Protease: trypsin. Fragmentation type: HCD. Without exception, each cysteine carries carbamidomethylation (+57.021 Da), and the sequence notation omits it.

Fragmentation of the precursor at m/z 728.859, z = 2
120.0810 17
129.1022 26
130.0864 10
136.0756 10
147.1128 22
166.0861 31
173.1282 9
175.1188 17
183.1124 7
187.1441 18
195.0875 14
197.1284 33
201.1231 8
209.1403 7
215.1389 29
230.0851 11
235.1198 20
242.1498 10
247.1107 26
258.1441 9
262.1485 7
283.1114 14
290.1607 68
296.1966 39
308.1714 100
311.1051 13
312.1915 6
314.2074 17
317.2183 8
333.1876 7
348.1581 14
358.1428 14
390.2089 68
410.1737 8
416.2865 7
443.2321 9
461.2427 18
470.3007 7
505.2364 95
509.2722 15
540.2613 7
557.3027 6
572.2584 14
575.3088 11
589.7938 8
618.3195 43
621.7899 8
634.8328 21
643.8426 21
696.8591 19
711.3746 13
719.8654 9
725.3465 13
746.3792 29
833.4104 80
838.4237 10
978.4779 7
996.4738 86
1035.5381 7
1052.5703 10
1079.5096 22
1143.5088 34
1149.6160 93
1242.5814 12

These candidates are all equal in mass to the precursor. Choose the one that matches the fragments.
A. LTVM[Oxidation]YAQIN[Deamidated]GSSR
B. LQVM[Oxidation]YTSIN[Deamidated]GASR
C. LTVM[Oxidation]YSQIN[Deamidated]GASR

(C)
Matched fragment ions of the b and y series: 11 for A, 7 for B and 16 for C.

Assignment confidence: very strong, 99%
Marked peaks: 136.0756 [Y immonium]; 173.1282 [int(TV-CO)]; 175.1188 [y1+]; 183.1124 [int(TV-H2O)]; 187.1441 [a2+]; 197.1284 [b2-H2O+]; 201.1231 [int(TV)]; 215.1389 [b2+]; 242.1498 [int(QI)]; 247.1107 [int(VM[Oxidation])]; 262.1485 [y2+]; 283.1114 [int(M[Oxidation]Y-CO)]; 296.1966 [b3-H2O+]; 311.1051 [int(M[Oxidation]Y)]; 314.2074 [b3+]; 333.1876 [y3+]; 348.1581 [int(TVM[Oxidation])]; 390.2089 [y4+]; 410.1737 [int(VM[Oxidation]Y)]; 443.2321 [b4-H2O+]; 461.2427 [b4+]; 505.2364 [y5+]; 540.2613 [y10-CH4SO++]; 572.2584 [y10++]; 589.7938 [y11-CH4SO++]; 618.3195 [y6+]; 621.7899 [y11++]; 696.8591 [precursor-CH4SO++]; 746.3792 [y7+]; 833.4104 [y8+]; 996.4738 [y9+]; 1079.5096 [y10-CH4SO+]; 1143.5088 [y10+]; 1242.5814 [y11+]